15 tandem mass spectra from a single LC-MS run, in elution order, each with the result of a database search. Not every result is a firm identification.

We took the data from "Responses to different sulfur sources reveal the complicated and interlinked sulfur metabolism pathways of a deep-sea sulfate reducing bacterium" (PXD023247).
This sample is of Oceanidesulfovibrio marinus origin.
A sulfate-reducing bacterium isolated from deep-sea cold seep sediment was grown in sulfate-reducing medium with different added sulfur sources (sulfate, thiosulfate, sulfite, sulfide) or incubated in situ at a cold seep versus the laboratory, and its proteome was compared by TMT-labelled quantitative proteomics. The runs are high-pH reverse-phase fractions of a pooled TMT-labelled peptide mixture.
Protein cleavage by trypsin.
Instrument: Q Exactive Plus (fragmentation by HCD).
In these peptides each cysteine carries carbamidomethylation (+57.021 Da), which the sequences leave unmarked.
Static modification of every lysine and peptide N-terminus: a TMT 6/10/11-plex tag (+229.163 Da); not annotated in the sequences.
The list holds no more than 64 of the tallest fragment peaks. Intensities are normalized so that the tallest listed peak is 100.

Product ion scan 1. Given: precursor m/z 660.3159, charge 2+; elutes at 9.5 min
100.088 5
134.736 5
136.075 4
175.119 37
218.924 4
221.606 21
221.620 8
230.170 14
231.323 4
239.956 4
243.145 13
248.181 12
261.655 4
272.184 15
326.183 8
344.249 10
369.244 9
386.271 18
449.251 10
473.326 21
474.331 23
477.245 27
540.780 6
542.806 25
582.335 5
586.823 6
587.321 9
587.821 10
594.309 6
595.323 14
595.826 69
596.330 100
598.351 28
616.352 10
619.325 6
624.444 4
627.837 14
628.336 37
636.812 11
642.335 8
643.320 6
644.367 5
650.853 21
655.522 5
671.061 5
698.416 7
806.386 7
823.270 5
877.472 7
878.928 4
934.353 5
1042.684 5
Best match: no reliable match

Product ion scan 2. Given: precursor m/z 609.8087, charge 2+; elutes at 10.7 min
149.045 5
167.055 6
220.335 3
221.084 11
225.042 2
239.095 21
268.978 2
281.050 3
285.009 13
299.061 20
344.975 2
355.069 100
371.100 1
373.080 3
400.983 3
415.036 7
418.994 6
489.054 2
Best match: CVTNPEGGR
Confidence: 0.60
Fragment annotation: -

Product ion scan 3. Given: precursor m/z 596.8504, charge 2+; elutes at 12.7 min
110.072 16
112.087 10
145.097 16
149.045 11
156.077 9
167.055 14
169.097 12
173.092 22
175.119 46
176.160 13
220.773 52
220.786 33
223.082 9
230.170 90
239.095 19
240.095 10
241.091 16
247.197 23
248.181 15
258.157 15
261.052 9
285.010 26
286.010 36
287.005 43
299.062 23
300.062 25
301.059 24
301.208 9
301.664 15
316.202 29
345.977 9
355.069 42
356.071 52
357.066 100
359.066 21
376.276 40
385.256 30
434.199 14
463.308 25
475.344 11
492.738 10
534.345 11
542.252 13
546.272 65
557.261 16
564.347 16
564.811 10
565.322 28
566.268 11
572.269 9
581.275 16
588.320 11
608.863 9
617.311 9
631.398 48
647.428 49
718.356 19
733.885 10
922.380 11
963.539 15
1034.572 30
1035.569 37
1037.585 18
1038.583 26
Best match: SNDATVK
Confidence: 0.50
Fragment annotation:
110.072 16 ?
112.087 10 ?
145.097 16 ?
149.045 11 ?
156.077 9 ?
167.055 14 ?
169.097 12 ?
173.092 22 ?
175.119 46 ?
176.160 13 ?
220.773 52 ?
220.786 33 ?
223.082 9 ?
230.170 90 intact tag
239.095 19 ?
240.095 10 ?
241.091 16 ?
247.197 23 ?
248.181 15 ?
258.157 15 ?
261.052 9 ?
285.010 26 ?
286.010 36 ?
287.005 43 ?
299.062 23 ?
300.062 25 ?
301.059 24 ?
301.208 9 ?
301.664 15 ?
316.202 29 ?
345.977 9 ?
355.069 42 ?
356.071 52 ?
357.066 100 ?
359.066 21 ?
376.276 40 y1
385.256 30 ?
434.199 14 ?
463.308 25 ?
475.344 11 y2
492.738 10 ?
534.345 11 ?
542.252 13 ?
546.272 65 b3
557.261 16 ?
564.347 16 ?
564.811 10 ?
565.322 28 ?
566.268 11 ?
572.269 9 ?
581.275 16 ?
588.320 11 ?
608.863 9 ?
617.311 9 b4
631.398 48 ?
647.428 49 y4
718.356 19 b5
733.885 10 ?
922.380 11 ?
963.539 15 ?
1034.572 30 ?
1035.569 37 ?
1037.585 18 ?
1038.583 26 ?

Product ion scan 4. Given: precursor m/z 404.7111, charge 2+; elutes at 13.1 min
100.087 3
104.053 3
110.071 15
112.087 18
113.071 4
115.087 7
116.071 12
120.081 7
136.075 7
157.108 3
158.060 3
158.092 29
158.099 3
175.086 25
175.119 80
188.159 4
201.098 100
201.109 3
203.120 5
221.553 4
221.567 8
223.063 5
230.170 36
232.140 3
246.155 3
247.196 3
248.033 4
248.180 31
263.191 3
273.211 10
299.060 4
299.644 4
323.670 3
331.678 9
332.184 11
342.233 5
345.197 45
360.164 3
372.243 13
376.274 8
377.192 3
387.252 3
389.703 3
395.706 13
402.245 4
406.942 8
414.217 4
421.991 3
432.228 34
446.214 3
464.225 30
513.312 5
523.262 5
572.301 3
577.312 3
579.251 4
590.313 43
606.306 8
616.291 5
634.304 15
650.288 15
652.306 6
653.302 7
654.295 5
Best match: unknown

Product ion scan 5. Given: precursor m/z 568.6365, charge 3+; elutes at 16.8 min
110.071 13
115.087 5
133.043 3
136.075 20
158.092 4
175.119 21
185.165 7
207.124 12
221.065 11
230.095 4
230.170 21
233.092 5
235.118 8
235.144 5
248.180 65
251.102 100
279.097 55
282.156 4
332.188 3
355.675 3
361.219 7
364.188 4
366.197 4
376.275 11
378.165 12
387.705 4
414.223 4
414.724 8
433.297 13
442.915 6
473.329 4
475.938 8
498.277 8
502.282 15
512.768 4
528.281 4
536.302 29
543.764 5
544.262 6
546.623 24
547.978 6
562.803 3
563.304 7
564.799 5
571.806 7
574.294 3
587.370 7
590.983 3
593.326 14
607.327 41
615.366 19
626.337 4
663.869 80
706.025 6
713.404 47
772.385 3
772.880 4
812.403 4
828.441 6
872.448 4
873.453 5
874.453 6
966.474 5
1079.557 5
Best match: DYVIATGEQHSVR
Confidence: 0.70
Fragment annotation:
110.071 13 H immonium
115.087 5 ?
133.043 3 ?
136.075 20 Y immonium
158.092 4 y1-NH3
175.119 21 y1
185.165 7 ?
207.124 12 ?
221.065 11 ?
230.095 4 ?
230.170 21 intact tag
233.092 5 ?
235.118 8 ?
235.144 5 ?
248.180 65 ?
251.102 100 ?
279.097 55 ?
282.156 4 ?
332.188 3 ?
355.675 3 ?
361.219 7 y3
364.188 4 ?
366.197 4 ?
376.275 11 ?
378.165 12 ?
387.705 4 ?
414.223 4 ?
414.724 8 ?
433.297 13 ?
442.915 6 ?
473.329 4 ?
475.938 8 ?
498.277 8 y4
502.282 15 ?
512.768 4 ?
528.281 4 ?
536.302 29 ?
543.764 5 ?
544.262 6 ?
546.623 24 ?
547.978 6 ?
562.803 3 ?
563.304 7 ?
564.799 5 ?
571.806 7 ?
574.294 3 ?
587.370 7 ?
590.983 3 ?
593.326 14 ?
607.327 41 b3
615.366 19 ?
626.337 4 y5
663.869 80 ?
706.025 6 ?
713.404 47 ?
772.385 3 ?
772.880 4 ?
812.403 4 y7
828.441 6 ?
872.448 4 ?
873.453 5 ?
874.453 6 ?
966.474 5 y9-H2O
1079.557 5 y10-H2O

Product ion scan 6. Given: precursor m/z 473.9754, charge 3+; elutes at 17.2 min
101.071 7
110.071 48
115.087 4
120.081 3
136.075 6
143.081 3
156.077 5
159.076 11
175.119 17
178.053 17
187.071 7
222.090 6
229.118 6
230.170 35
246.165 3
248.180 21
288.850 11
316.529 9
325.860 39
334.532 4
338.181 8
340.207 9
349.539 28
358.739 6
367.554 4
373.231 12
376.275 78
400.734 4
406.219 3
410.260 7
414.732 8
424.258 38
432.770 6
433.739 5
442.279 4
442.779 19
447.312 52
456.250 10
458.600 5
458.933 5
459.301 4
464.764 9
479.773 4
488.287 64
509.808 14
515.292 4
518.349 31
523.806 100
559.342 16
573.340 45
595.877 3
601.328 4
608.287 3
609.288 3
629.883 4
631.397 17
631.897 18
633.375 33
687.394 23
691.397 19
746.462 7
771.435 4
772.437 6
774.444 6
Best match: none found

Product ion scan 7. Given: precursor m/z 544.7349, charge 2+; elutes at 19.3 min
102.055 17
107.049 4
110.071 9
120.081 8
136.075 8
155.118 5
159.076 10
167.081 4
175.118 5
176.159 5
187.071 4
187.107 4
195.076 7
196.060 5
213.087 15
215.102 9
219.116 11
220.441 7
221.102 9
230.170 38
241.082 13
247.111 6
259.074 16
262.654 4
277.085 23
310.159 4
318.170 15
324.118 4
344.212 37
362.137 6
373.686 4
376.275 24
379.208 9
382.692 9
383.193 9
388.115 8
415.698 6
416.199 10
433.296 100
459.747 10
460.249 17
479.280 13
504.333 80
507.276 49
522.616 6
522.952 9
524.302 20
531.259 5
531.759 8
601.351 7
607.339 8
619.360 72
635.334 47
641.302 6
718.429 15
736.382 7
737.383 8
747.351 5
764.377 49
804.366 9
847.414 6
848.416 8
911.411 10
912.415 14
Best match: unknown
Part of the spectrum fits: NYQEM[Oxidation]VDAGK (3+, m/z 543.62): 376.275 is y1, 433.296 is y2, 504.333 is y3, 507.276 is b2, 619.360 is y4, 635.334 is b3, 718.429 is y5, 764.377 is b4, 911.411 is b5

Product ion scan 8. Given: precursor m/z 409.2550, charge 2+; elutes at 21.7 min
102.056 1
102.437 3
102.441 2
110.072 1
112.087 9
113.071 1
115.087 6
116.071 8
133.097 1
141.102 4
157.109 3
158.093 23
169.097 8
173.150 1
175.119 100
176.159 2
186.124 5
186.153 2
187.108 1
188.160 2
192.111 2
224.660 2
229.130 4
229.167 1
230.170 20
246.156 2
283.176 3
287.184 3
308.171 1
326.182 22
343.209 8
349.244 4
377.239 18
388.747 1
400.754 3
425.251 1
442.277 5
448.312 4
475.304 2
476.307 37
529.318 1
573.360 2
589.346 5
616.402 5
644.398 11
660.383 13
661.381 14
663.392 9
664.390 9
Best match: none found

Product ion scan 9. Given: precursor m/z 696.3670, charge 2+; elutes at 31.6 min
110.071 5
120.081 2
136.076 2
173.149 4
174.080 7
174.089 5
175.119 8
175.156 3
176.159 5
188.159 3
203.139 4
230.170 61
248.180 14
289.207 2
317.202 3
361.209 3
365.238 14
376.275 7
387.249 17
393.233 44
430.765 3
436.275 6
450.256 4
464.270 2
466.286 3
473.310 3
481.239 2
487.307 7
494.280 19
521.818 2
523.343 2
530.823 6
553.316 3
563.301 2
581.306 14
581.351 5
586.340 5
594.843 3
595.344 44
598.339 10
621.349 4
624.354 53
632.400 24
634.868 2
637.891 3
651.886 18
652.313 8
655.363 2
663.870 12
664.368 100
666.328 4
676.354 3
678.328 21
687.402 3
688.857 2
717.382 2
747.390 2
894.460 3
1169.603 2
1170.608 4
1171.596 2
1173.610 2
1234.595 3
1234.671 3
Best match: SMVEAFPPER
Confidence: 0.40
Fragment annotation:
110.071 5 ?
120.081 2 F immonium
136.076 2 ?
173.149 4 ?
174.080 7 ?
174.089 5 ?
175.119 8 y1
175.156 3 ?
176.159 5 ?
188.159 3 ?
203.139 4 ?
230.170 61 intact tag
248.180 14 ?
289.207 2 a1
317.202 3 b1
361.209 3 ?
365.238 14 ?
376.275 7 ?
387.249 17 ?
393.233 44 ?
430.765 3 ?
436.275 6 ?
450.256 4 ?
464.270 2 ?
466.286 3 ?
473.310 3 ?
481.239 2 y4-NH3
487.307 7 ?
494.280 19 ?
521.818 2 ?
523.343 2 ?
530.823 6 ?
553.316 3 ?
563.301 2 ?
581.306 14 ?
581.351 5 ?
586.340 5 ?
594.843 3 ?
595.344 44 ?
598.339 10 ?
621.349 4 ?
624.354 53 ?
632.400 24 ?
634.868 2 ?
637.891 3 ?
651.886 18 ?
652.313 8 ?
655.363 2 ?
663.870 12 ?
664.368 100 ?
666.328 4 ?
676.354 3 b4
678.328 21 ?
687.402 3 ?
688.857 2 ?
717.382 2 ?
747.390 2 b5
894.460 3 b6
1169.603 2 ?
1170.608 4 ?
1171.596 2 ?
1173.610 2 ?
1234.595 3 ?
1234.671 3 ?

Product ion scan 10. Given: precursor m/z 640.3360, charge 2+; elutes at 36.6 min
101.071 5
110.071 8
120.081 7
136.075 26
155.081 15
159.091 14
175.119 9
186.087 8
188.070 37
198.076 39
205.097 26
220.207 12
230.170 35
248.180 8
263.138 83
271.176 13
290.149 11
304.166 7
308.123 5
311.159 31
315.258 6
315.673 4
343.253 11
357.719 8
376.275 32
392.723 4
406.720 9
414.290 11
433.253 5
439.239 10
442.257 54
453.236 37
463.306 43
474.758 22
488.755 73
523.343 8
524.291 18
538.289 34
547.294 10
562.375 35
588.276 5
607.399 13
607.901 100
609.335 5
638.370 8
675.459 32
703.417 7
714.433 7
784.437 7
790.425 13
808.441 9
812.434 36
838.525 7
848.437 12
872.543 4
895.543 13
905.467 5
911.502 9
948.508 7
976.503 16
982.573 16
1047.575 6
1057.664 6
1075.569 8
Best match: unidentified

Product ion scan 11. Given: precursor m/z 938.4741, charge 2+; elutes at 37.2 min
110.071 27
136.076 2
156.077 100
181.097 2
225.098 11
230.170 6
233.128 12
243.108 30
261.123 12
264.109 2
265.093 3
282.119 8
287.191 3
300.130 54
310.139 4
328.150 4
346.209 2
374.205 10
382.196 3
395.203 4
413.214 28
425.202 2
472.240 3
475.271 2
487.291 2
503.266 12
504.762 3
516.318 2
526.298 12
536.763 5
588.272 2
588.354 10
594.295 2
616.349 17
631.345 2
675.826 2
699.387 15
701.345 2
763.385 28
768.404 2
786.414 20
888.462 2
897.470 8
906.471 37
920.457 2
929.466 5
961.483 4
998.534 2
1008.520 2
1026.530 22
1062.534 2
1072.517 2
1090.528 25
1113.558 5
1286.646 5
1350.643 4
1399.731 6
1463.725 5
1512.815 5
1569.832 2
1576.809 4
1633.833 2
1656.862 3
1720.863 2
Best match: unknown

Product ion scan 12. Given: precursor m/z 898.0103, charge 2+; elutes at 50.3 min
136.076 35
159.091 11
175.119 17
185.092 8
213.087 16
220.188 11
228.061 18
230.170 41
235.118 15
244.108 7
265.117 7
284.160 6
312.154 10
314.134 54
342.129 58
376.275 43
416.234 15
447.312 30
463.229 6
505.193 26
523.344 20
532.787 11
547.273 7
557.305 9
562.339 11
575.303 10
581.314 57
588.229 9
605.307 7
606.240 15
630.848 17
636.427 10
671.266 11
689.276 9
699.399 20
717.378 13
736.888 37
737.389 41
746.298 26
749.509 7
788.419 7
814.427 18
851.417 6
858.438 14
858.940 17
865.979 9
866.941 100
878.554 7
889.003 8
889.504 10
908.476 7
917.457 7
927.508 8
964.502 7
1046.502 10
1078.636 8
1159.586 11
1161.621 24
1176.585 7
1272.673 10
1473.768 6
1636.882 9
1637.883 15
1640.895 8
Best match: no peptide assigned

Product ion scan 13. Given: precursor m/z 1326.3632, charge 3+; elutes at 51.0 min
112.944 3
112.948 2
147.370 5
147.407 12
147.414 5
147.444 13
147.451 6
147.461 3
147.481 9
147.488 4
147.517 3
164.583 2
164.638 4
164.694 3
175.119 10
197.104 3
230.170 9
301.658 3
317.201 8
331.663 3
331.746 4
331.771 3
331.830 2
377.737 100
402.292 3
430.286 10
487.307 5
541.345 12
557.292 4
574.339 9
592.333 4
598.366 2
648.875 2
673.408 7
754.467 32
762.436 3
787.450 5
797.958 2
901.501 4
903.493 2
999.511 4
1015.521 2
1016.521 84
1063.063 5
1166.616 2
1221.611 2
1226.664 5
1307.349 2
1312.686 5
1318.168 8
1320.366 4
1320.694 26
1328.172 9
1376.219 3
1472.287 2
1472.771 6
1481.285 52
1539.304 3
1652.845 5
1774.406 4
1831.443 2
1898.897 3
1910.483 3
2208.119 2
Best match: SLGSVNNDPLVPIGMEQSSNNAGGILGGISDGRPVVAR
Confidence: 0.90
Molecular formula: C165[13C]4H283N50[15N]O57S
Backbone bonds with an ion: 18 of 37
Taxon: Oceanidesulfovibrio marinus
Fragment annotation:
112.944 3 ?
112.948 2 ?
147.370 5 ?
147.407 12 ?
147.414 5 ?
147.444 13 ?
147.451 6 ?
147.461 3 ?
147.481 9 ?
147.488 4 ?
147.517 3 ?
164.583 2 ?
164.638 4 ?
164.694 3 ?
175.119 10 y1
197.104 3 ?
230.170 9 intact tag
301.658 3 ?
317.201 8 b1
331.663 3 ?
331.746 4 ?
331.771 3 ?
331.830 2 ?
377.737 100 y7^2
402.292 3 a2
430.286 10 b2
487.307 5 b3
541.345 12 y5
557.292 4 ?
574.339 9 b4
592.333 4 y12^2
598.366 2 ?
648.875 2 y13^2
673.408 7 b5
754.467 32 y7
762.436 3 y16^2
787.450 5 b6
797.958 2 y17^2
901.501 4 b7
903.493 2 y19-NH3^2
999.511 4 ?
1015.521 2 ?
1016.521 84 b8
1063.063 5 y22^2
1166.616 2 y12-NH3
1221.611 2 y25^2
1226.664 5 b10
1307.349 2 ?
1312.686 5 ?
1318.168 8 y27-NH3^2
1320.366 4 precursor-H2O^3
1320.694 26 precursor-NH3^3
1328.172 9 ?
1376.219 3 y28^2
1472.287 2 y30-H2O^2
1472.771 6 y30-NH3^2
1481.285 52 y30^2
1539.304 3 ?
1652.845 5 y33^2
1774.406 4 y36^2
1831.443 2 ?
1898.897 3 ?
1910.483 3 ?
2208.119 2 ?

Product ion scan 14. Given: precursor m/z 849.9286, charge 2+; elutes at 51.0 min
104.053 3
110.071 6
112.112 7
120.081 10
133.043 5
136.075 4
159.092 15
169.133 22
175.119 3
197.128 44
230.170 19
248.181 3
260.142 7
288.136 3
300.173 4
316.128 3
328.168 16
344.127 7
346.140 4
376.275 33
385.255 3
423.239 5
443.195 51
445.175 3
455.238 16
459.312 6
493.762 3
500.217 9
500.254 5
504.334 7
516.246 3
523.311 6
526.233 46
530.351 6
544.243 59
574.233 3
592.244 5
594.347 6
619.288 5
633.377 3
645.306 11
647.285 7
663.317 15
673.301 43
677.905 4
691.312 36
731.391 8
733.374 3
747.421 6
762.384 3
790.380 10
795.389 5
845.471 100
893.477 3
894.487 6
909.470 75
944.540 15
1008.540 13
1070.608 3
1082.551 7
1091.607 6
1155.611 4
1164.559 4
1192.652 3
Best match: no confident match

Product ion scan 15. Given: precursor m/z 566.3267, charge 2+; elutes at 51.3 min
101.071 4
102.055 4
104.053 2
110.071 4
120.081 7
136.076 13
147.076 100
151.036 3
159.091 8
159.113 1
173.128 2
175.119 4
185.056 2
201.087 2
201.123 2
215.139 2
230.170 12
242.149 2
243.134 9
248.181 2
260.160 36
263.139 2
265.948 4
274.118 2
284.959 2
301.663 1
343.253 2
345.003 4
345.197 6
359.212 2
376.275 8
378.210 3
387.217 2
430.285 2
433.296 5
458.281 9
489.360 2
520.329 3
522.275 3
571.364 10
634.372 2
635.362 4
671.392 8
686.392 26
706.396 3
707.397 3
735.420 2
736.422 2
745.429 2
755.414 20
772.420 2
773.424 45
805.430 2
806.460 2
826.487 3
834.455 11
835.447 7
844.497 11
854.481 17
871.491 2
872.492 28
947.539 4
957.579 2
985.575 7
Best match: DILDSVLQ
Confidence: 0.95
Molecular formula: C47[13C]4H87N10[15N]O17
Backbone bonds with an ion: 7 of 7
Fragment annotation:
101.071 4 Q immonium
102.055 4 ?
104.053 2 ?
110.071 4 ?
120.081 7 ?
136.076 13 ?
147.076 100 y1
151.036 3 ?
159.091 8 ?
159.113 1 ?
173.128 2 ?
175.119 4 ?
185.056 2 ?
201.087 2 ?
201.123 2 ?
215.139 2 ?
230.170 12 intact tag
242.149 2 y2-H2O
243.134 9 y2-NH3
248.181 2 ?
260.160 36 y2
263.139 2 ?
265.948 4 ?
274.118 2 ?
284.959 2 ?
301.663 1 ?
343.253 2 ?
345.003 4 ?
345.197 6 b1
359.212 2 ?
376.275 8 ?
378.210 3 ?
387.217 2 ?
430.285 2 a2
433.296 5 ?
458.281 9 b2
489.360 2 ?
520.329 3 ?
522.275 3 ?
571.364 10 b3
634.372 2 ?
635.362 4 ?
671.392 8 ?
686.392 26 b4
706.396 3 ?
707.397 3 ?
735.420 2 ?
736.422 2 ?
745.429 2 a5
755.414 20 b5-H2O
772.420 2 ?
773.424 45 b5
805.430 2 ?
806.460 2 ?
826.487 3 ?
834.455 11 ?
835.447 7 ?
844.497 11 a6
854.481 17 b6-H2O
871.491 2 ?
872.492 28 b6
947.539 4 ?
957.579 2 a7
985.575 7 b7
Probably mixed in: EYLAEISWTSLTNSGK (4+, m/z 565.06): 376.275 is y1, 433.296 is y2, 520.329 is y3, 522.275 is b2, 634.372 is y4, 635.362 is b3, 706.396 is b4, 735.420 is y5